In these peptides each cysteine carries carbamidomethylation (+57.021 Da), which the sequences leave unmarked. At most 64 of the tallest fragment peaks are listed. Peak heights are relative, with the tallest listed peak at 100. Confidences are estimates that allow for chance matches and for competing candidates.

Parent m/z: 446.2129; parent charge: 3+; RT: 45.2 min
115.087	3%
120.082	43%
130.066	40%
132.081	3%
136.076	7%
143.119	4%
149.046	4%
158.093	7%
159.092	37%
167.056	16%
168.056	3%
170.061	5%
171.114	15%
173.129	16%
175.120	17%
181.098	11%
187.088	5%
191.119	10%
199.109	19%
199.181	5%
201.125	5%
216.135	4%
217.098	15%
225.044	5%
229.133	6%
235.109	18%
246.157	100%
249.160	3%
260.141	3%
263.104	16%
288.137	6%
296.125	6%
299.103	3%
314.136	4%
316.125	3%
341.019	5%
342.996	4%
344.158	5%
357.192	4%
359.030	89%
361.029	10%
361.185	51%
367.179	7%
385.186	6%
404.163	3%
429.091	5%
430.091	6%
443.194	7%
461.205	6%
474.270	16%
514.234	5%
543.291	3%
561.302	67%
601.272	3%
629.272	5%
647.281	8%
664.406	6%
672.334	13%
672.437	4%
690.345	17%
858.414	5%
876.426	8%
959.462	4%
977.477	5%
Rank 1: FDPTWESLDAR - 0.99
Mods: none
Molecular formula: C60H85N15O20
Mass error: +5.5 ppm
Matched intensity: 65%
Bond coverage: 9 of 10
Neutral mass: 1335.617 Da
Order taken from the database: F1-D2
Fragment ions:
115.087	3% ?
120.082	43% immonium F
130.066	40% ?
132.081	3% ?
136.076	7% ?
143.119	4% ?
149.046	4% ?
158.093	7% y1-NH3
159.092	37% immonium W
167.056	16% ?
168.056	3% ?
170.061	5% ?
171.114	15% internal PT-CO
173.129	16% internal SL-CO
175.120	17% y1
181.098	11% y3^2
187.088	5% ?
191.119	10% ?
199.109	19% internal PT
199.181	5% ?
201.125	5% internal SL
216.135	4% ?
217.098	15% ?
225.044	5% ?
229.133	6% y2-NH3
235.109	18% a2
246.157	100% y2
249.160	3% ?
260.141	3% internal TW-CO
263.104	16% b2
288.137	6% internal TW
296.125	6% internal DPT-H2O
299.103	3% ?
314.136	4% internal DPT
316.125	3% ?
341.019	5% ?
342.996	4% ?
344.158	5% y3-NH3
357.192	4% ?
359.030	89% ?
361.029	10% ?
361.185	51% y3
367.179	7% ?
385.186	6% ?
404.163	3% ?
429.091	5% ?
430.091	6% ?
443.194	7% b4-H2O
461.205	6% b4
474.270	16% y4
514.234	5% internal PTWE
543.291	3% y5-H2O
561.302	67% y5
601.272	3% ?
629.272	5% b5-H2O
647.281	8% b5
664.406	6% ?
672.334	13% y6-H2O
672.437	4% ?
690.345	17% y6
858.414	5% y7-H2O
876.426	8% y7
959.462	4% y8-H2O
977.477	5% y8

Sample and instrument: Taxon: Homo sapiens. Protease: trypsin. The fragmentation method was HCD.